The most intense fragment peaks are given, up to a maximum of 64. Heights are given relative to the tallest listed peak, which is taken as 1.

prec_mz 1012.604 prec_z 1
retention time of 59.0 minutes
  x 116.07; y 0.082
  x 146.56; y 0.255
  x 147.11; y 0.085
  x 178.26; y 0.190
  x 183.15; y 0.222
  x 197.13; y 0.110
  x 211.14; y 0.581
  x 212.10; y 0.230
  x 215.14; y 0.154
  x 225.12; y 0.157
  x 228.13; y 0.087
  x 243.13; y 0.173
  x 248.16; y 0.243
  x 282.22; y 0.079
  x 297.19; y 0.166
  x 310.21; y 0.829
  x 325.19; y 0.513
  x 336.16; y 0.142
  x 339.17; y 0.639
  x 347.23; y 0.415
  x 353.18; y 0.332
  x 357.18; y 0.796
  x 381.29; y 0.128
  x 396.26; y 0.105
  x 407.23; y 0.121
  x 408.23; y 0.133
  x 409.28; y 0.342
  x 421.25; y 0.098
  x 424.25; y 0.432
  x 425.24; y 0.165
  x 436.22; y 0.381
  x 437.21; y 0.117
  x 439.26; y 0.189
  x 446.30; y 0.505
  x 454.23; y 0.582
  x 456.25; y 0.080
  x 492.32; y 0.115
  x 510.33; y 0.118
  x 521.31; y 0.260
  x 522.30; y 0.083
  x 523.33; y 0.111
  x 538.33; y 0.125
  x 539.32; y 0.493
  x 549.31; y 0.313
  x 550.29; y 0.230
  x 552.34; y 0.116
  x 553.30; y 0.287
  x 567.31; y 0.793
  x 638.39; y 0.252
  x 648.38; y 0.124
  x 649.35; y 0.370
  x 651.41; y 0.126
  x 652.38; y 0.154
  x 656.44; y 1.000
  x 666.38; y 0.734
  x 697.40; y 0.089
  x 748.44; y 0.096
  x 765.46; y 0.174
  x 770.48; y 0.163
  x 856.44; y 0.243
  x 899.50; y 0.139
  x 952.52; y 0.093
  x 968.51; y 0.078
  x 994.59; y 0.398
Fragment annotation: y_1 at 147.11; internal PL-CO at 183.15; internal PL at 211.14; internal NP at 212.10; a_2 at 215.14; internal IN at 228.13; b_2 at 243.13; y_2 at 248.16; internal PLV at 310.21; internal INP at 325.19; y_3 at 347.23; b_3 at 357.18; internal PLVV at 409.28; internal NPLV at 424.25; b_4-H2O at 436.22; b_4-NH3 at 437.21; y_4 at 446.30; b_4 at 454.23; a_5 at 539.32; b_5-H2O at 549.31; b_5-NH3 at 550.29; b_5 at 567.31; a_6 at 638.39; b_6-H2O at 648.38; b_6-NH3 at 649.35; y_6 at 656.44; b_6 at 666.38; b_7 at 765.46; y_7 at 770.48; prec-H2O at 994.59
Best candidate: EINPLVVTK
Certainty: 99%
Mods: none | Formula: C46H81N11O14 | Calculated monoisotopic mass: 1011.5964 Da | Share of listed intensity explained: 68% | Bonds covered: 7 of 8 | Protein match: ATP-citrate synthase (ACLY, P53396) | Taxon: Homo sapiens | Measured neutral mass: 1011.597 Da

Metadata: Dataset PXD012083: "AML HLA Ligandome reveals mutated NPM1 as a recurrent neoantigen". Source organism: Homo sapiens. Conditions of this sample: clinical group: acute myeloid leukemia; extract: HLA-bound peptides (immunoprecipitation). No protease step here; the peptides were measured undigested. Acquired with HCD fragmentation.